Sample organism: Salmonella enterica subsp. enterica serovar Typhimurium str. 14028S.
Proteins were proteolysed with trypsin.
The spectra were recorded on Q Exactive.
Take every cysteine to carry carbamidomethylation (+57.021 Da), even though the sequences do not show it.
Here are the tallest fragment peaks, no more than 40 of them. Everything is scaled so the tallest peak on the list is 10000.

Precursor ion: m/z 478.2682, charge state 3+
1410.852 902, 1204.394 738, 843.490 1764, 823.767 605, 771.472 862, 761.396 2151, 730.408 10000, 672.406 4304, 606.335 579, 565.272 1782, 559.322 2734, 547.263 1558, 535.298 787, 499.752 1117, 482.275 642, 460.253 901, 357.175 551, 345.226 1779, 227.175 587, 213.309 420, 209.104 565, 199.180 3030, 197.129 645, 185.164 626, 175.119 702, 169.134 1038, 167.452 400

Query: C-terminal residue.
R (arginine).

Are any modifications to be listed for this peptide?
No, none.

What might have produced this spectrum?
HAPTGTPVLVDGIR - 0.99

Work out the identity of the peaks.
169.134 → int. PV-CO
175.119 → y1
197.129 → int. PV
209.104 → b2
345.226 → y3
357.175 → int. PTGT
460.253 → y4
547.263 → b6-H2O
559.322 → y5
565.272 → b6
672.406 → y6
761.396 → b8
771.472 → y7

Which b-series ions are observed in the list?
b2, b6 and b8.

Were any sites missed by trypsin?
No missed cleavages.

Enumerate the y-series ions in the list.
y1, y3, y4, y5, y6 and y7.